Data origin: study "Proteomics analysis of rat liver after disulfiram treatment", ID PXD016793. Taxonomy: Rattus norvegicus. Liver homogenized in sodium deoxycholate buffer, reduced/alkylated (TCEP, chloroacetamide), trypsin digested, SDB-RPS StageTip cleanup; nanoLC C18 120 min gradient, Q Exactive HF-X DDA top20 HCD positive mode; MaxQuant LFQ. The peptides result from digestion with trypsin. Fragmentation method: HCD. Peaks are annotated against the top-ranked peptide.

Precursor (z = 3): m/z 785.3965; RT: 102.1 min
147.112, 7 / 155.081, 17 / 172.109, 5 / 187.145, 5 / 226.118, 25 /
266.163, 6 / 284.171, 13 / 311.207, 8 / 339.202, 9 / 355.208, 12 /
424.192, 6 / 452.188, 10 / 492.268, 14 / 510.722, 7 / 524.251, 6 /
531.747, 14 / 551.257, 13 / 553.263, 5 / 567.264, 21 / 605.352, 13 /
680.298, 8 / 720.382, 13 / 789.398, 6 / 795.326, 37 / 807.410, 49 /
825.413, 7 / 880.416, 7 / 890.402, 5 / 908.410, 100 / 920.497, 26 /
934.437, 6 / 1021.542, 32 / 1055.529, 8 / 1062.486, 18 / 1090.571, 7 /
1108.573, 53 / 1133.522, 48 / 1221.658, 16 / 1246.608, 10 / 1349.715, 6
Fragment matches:
ion	m/z
y1 +K	147.112
y2 +H	284.171
y3 +A	355.208
y4 +H	492.268
y5 +L	605.352
y6 +D	720.382
y7 +S	807.410
y8 +L	920.497
y9 +T	1021.542
y10 +S	1108.573
y11 +L	1221.658
y13 +GA	1349.715
b4	452.188
b5 +V	551.257
b6 +E	680.298
b7 +D	795.326
b8 +L	908.410
b10 +PG	1062.486
b10 2+	531.747
b11 +A	1133.522
b11 2+	567.264
b12 +L	1246.608
y2-H2O	266.163
y7-H2O	789.398
y10-H2O	1090.571
b8-H2O	890.402
a2	172.109
a4	424.192
a8	880.416
PG internal	155.081
PGA internal	226.118
LPGA internal	339.202
Interpretation: (cam)-AADHVEDLPGALSTLSDLHAHK (prob. 40%); alternatively AADH(cam)VEDLPGALSTLSDLHAHK (prob. 30%)
Precursor neutral mass: 2353.168 Da